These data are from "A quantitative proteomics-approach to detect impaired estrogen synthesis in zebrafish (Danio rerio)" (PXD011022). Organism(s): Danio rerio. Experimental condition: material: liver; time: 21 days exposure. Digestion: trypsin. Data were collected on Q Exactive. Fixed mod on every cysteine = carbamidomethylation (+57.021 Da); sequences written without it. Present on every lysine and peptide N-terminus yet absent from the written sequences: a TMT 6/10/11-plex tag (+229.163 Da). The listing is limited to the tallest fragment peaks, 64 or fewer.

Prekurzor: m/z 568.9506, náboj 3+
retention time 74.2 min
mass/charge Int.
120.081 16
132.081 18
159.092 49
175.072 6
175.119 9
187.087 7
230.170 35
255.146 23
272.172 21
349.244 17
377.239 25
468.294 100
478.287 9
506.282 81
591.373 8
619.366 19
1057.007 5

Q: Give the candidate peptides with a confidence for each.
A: FELWDSDDPVPR [almost certain]

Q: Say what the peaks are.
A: imm F at 120.08; imm W at 159.09; y1 at 175.12; tag ion at 230.17; y2-NH3 at 255.15; y2 at 272.17; a1 at 349.24; b1 at 377.24; y4 at 468.29; a2 at 478.29; b2 at 506.28; a3 at 591.37; b3 at 619.37

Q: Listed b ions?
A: b1, b2 and b3.

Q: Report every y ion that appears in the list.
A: y1, y2 and y4.

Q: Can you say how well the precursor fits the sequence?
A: The theoretical m/z is 568.9525, which gives an error of -3.4 ppm.

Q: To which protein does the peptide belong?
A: Glyoxylate reductase/hydroxypyruvate reductase (grhprb, F1QYH7), residues 54 to 65.